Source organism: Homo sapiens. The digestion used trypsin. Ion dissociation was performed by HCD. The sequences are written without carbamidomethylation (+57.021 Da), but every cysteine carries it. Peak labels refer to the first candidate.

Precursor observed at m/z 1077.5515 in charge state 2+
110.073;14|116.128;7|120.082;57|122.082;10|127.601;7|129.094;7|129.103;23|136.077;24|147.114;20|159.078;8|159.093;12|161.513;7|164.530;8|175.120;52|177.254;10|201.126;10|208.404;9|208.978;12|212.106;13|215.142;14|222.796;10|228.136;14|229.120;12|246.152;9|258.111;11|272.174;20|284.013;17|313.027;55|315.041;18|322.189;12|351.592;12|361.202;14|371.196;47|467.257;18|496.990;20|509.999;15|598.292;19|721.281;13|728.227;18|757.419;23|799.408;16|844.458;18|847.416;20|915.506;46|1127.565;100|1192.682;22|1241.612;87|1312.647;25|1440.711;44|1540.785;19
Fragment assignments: 1127.57 [y9+], 1241.61 [y10+], 175.12 [y1+], 371.20 [b3+], 915.51 [y7+], 1440.71 [y12+], 1312.65 [y11+], 757.42 [y5+], 598.29 [b5-NH3+], 844.46 [y6+], 467.26 [b4-NH3+], 361.20 [y2+], 228.14 [internal-VQ], 212.11 [internal-NP], 159.09 [Imm-W], 258.11 [b2+], 159.08 [internal-AS]
Matches:
- QELLMVQANPDASPWLWR, almost certain, 99%
Elemental formula: C98H148N26O27S | Calculated mass: 2153.0728 Da | Precursor error: +7.3 ppm | Matched intensity: 50% | Protein: Tubby-related protein 2 (TULP2, O00295) | Precursor neutral mass: 2153.088 Da